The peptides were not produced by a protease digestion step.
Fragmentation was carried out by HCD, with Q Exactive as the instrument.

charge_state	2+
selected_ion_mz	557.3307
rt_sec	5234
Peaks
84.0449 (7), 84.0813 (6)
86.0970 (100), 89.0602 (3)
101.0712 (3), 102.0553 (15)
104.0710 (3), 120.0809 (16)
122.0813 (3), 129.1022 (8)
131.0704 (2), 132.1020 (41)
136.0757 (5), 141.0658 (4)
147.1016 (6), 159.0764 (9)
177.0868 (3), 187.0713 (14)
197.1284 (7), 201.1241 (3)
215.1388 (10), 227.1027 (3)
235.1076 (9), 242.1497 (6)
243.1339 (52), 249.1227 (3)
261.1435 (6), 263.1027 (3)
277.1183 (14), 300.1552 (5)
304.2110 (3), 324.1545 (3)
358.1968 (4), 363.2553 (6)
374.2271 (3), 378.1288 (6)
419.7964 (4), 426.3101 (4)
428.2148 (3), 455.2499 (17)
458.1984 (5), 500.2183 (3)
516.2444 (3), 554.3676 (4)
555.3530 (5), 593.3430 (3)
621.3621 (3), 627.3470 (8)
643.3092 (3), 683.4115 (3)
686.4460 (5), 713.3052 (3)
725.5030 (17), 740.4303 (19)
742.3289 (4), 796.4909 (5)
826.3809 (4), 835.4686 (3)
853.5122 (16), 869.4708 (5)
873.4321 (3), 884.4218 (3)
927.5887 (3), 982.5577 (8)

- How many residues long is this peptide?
  10 residues in total.

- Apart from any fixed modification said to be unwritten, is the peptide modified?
  No, none.

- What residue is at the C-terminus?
  Leucine or isoleucine, symbol L/I.

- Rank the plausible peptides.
  GELQKAILEL [very strong, 99%]

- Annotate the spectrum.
  y1 at 132.1020, y2 at 261.1435, y3 at 374.2271, y6 at 686.4460, y8 at 927.5887, b2 at 187.0713, b3 at 300.1552, b4 at 428.2148, b6 at 627.3470, b7 at 740.4303, b8 at 853.5122, b9 at 982.5577, y2-H2O at 243.1339, y7-H2O at 796.4909, a2 at 159.0764, int LQ at 242.1497, int KAIL at 426.3101, imm(E-H2O) at 84.0449, imm(K-NH3) at 84.0813, imm(L/I) at 86.0970, imm(Q) at 101.0712, imm(E) at 102.0553